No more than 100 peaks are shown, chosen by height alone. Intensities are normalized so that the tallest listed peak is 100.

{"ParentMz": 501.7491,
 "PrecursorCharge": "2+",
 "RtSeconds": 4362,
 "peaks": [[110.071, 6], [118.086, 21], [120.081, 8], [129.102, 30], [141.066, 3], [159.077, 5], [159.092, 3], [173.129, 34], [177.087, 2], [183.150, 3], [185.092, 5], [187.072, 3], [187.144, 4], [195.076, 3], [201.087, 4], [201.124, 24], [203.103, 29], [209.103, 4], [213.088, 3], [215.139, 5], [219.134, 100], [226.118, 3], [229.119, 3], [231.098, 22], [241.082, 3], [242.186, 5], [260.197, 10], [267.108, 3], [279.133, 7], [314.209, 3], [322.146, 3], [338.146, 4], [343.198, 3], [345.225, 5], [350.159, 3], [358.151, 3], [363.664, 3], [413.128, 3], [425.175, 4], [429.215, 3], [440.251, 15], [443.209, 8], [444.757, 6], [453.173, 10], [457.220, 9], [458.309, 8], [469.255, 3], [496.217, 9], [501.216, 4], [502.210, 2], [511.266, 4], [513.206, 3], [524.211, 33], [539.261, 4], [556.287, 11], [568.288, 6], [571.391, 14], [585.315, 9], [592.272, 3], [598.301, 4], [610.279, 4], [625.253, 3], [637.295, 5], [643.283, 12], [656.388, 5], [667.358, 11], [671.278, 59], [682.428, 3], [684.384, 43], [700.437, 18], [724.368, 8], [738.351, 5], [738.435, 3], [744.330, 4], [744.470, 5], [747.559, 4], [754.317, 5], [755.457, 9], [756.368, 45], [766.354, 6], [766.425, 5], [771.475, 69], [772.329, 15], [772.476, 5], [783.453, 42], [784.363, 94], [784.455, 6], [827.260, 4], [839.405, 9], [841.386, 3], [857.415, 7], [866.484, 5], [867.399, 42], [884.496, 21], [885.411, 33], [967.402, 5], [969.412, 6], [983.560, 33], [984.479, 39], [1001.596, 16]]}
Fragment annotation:
* 118.086 = y1
* 219.134 = y2
* 187.072 = b2
* 453.173 = b4
* 524.211 = b5
* 671.278 = b6
* 784.363 = b7
* 885.411 = b8
* 443.209 = b8(2+)
* 201.124 = y2-18
* 314.209 = y3-18
* 766.354 = b7-18
* 867.399 = b8-18
* 159.077 = a2
* 425.175 = a4
* 496.217 = a5
* 643.283 = a6
* 756.368 = a7
* 857.415 = a8
* 338.146 = internal-EHA
* 469.255 = internal-HAFL
* 110.071 = immonium H
* 120.081 = immonium F
Likeliest peptide: GEEHAFLTV
Confidence in the match: secure, 99%
Formula: C45H67N11O15; Monoisotopic mass: 1001.4818 Da; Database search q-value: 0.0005; Organism: Homo sapiens; Observed mass: 1001.484 Da
Probably mixed in: TEAELIRGI, charge 2, m/z 501.29; its peaks: b2 231.098, y3 345.225, y4 458.309, y5 571.391, y6 700.437, y7 771.475

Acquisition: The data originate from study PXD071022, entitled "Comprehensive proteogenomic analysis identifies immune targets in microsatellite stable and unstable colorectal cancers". The origin of the sample is Homo sapiens. Recorded for this sample: material: primary tumor tissue (large intestine); clinical group: mucinous adenocarcinoma; extract: HLA class I peptides (W6/32 immunoprecipitation). No digest: the peptides were measured without adding a protease. These spectra were measured on Orbitrap Ascend.